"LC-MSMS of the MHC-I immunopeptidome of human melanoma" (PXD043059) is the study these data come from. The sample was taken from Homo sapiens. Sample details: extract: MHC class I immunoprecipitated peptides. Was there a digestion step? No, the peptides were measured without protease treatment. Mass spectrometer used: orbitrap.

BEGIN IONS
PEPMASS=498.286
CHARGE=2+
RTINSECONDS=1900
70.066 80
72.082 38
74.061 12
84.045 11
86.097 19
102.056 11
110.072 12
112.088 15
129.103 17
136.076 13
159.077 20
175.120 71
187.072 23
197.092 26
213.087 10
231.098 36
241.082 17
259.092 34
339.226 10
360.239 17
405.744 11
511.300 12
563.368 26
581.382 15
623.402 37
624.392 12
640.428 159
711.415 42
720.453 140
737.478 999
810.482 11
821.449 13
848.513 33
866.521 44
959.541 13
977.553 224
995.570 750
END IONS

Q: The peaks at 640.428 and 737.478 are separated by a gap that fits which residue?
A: It works out to 97.050, which fits proline (P) (residue mass 97.053).

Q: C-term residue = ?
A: Residue: arginine (R).

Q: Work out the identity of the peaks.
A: 70.066 is immonium P; 72.082 is immonium V; 84.045 is immonium E-18; 86.097 is immonium L/I; 102.056 is a1; 112.088 is immonium R-17; 175.120 is y1; 231.098 is a2; 241.082 is b2-18; 259.092 is b2; 563.368 is internal-PPIVR; 623.402 is y5-17; 640.428 is y5; 720.453 is y6-17; 737.478 is y6; 821.449 is b7; 848.513 is y7-18; 866.521 is y7

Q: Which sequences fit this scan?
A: EEPPIVRR
Confidence: very likely, 95%

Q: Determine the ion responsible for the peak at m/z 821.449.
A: At m/z 821.449: b7, corresponding to the first 7 residues (EEPPIVR), charge 1+.